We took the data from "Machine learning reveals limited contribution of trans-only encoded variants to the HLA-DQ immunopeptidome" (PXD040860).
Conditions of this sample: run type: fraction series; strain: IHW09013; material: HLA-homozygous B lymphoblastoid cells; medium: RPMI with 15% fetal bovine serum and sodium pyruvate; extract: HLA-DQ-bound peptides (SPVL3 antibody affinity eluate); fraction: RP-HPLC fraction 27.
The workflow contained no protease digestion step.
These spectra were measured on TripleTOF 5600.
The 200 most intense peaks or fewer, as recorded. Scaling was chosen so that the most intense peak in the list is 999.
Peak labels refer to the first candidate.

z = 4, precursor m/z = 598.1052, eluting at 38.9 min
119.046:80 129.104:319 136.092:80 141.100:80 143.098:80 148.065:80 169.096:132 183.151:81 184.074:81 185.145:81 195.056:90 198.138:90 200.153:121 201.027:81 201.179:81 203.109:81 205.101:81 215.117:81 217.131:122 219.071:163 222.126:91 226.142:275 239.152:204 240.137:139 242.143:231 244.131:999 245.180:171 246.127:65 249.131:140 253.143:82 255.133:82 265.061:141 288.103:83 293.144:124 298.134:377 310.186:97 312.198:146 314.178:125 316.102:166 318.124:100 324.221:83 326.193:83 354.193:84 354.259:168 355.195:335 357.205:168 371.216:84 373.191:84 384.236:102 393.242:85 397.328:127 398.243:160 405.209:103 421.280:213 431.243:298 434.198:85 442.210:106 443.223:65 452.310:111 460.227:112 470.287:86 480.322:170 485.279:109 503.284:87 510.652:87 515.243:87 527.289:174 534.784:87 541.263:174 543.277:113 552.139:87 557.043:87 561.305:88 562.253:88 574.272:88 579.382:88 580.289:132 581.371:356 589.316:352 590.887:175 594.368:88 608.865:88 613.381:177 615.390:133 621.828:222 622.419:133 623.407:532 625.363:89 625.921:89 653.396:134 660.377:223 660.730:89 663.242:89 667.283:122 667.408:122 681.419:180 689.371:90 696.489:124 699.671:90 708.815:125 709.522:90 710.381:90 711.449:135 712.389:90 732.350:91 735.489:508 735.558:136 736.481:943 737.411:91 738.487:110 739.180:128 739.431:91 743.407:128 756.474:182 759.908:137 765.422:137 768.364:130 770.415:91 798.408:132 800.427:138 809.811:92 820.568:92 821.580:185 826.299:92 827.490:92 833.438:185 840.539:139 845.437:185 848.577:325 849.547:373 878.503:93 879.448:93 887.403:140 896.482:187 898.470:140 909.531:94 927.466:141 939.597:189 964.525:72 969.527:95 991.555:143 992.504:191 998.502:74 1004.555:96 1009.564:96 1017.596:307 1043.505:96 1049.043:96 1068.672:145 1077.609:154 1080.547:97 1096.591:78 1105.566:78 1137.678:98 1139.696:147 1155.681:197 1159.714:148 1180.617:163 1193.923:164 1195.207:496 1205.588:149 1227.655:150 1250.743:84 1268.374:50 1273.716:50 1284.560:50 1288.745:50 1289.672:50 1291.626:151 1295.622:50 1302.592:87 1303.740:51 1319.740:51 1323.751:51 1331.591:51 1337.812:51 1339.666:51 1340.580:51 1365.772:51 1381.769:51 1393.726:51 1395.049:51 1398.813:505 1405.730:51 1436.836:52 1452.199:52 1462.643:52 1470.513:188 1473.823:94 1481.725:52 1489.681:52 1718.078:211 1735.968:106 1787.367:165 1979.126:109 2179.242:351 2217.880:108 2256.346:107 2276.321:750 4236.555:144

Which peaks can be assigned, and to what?
y(2) = 244.131, y(20) = 2276.321, y(12) = 1398.813, precursor^2+ = 1195.207, internal PKELI = 581.371, y(19) = 2179.242, internal EPK = 355.195, b(8)-17^2+ = 431.243, y(17)^3+ = 660.377, y(8) = 939.597, y(13)^2+ = 756.474, y(5) = 613.381, y(10)^2+ = 590.887, y(3) = 357.205, b(9) = 991.555, y(7) = 840.539, b(7) = 765.422, internal SMIQ = 460.227, y(17) = 1979.126, y(15)-18 = 1735.968, b(6)-17^2+ = 310.186, b(8) = 878.503, a(7) = 737.411, y(8)^2+ = 470.287, internal MIQ = 373.191, a(2) = 183.151, y(12)-17 = 1381.769

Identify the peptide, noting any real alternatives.
LPAEPKELISMIQVVKQKLPQ
P(correct): 99%
Could also be: none found

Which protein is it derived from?
Receptor-type tyrosine-protein phosphatase C (PTPRC, P08575), residues 1130 to 1150.

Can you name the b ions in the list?
b7, b8 and b9.